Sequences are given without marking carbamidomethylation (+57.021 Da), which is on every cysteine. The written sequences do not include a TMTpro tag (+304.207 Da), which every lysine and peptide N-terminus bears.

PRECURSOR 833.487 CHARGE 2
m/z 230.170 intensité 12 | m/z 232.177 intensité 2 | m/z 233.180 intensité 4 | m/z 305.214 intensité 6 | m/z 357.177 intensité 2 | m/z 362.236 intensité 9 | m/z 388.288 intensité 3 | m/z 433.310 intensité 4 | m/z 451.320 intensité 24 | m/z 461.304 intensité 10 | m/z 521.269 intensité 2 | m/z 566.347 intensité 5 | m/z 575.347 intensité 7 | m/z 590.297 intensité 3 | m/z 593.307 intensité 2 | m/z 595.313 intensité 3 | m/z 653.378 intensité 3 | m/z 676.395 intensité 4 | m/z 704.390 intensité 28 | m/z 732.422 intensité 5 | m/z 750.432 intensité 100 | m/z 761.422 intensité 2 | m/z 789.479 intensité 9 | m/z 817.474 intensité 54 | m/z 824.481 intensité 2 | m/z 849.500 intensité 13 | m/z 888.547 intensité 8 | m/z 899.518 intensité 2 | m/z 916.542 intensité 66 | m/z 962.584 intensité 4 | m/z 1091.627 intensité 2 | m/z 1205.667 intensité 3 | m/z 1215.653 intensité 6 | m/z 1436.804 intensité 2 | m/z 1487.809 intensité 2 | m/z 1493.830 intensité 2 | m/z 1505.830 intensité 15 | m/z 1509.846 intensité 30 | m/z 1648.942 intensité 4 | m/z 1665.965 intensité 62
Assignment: GVNELVPSDK [secure]
Mods: only the fixed ones | Intensity explained: 83% | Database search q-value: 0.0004 | From protein: Titin (TTN, A0A9F5I8Y1) | Residues: 5480-5489 | Organism: Python bivittatus | Neutral mass: 1664.959 Da | Order not shown by the fragments: none
Fragment annotation:
m/z 230.170 intensité 12 "unassigned" | m/z 232.177 intensité 2 "unassigned" | m/z 233.180 intensité 4 "unassigned" | m/z 305.214 intensité 6 "intact tag" | m/z 357.177 intensité 2 "NEL internal" | m/z 362.236 intensité 9 "b1" | m/z 388.288 intensité 3 "unassigned" | m/z 433.310 intensité 4 "a2" | m/z 451.320 intensité 24 "y1" | m/z 461.304 intensité 10 "b2" | m/z 521.269 intensité 2 "unassigned" | m/z 566.347 intensité 5 "y2" | m/z 575.347 intensité 7 "b3" | m/z 590.297 intensité 3 "unassigned" | m/z 593.307 intensité 2 "unassigned" | m/z 595.313 intensité 3 "unassigned" | m/z 653.378 intensité 3 "y3" | m/z 676.395 intensité 4 "a4" | m/z 704.390 intensité 28 "b4" | m/z 732.422 intensité 5 "y4-H2O" | m/z 750.432 intensité 100 "y4" | m/z 761.422 intensité 2 "unassigned" | m/z 789.479 intensité 9 "a5" | m/z 817.474 intensité 54 "b5" | m/z 824.481 intensité 2 "precursor-H2O^2+" | m/z 849.500 intensité 13 "y5" | m/z 888.547 intensité 8 "a6" | m/z 899.518 intensité 2 "b6-NH3" | m/z 916.542 intensité 66 "b6" | m/z 962.584 intensité 4 "y6" | m/z 1091.627 intensité 2 "y7" | m/z 1205.667 intensité 3 "y8" | m/z 1215.653 intensité 6 "b9" | m/z 1436.804 intensité 2 "unassigned" | m/z 1487.809 intensité 2 "unassigned" | m/z 1493.830 intensité 2 "unassigned" | m/z 1505.830 intensité 15 "unassigned" | m/z 1509.846 intensité 30 "unassigned" | m/z 1648.942 intensité 4 "unassigned" | m/z 1665.965 intensité 62 "precursor"

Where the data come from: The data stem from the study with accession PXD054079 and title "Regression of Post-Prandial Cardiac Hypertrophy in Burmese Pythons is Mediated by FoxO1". Source organism: Python bivittatus. Recorded for this sample: material: heart ventricle tissue; mixed: pooled feeding timepoints (TMT multiplex). Peptides were generated by digestion with trypsin. The experiment used Q Exactive HF-X as its mass spectrometer. The software merged each recognised isotope cluster into one peak at charge 1.